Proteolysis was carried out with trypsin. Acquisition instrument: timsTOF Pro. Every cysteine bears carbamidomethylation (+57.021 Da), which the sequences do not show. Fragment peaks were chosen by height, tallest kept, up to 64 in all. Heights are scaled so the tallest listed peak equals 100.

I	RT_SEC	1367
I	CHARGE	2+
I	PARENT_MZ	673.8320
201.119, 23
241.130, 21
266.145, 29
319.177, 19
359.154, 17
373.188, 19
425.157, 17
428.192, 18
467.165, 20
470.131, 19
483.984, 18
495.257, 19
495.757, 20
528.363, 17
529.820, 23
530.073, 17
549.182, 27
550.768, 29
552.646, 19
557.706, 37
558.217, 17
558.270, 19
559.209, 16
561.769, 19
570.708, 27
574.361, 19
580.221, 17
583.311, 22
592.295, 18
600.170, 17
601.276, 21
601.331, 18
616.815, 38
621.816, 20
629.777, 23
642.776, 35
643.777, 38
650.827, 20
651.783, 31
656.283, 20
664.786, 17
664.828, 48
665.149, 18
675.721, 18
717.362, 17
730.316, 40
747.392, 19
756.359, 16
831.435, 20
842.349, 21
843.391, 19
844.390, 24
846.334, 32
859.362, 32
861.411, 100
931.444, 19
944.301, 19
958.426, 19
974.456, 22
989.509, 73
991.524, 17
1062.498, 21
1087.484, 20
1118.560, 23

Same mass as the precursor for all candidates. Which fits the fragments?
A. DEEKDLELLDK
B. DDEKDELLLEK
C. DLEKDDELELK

The answer is C, DLEKDDELELK.

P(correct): 98%
Assignments:
201.119	a2
359.154	int(KDD)
495.257	y8²⁺
495.757	y8²⁺+i
550.768	y9-H2O²⁺
601.276	b5
664.828	precursor-H2O²⁺
843.391	y7-H2O
844.390	y7-NH3
861.411	y7
958.426	b8
989.509	y8
1087.484	b9
1118.560	y9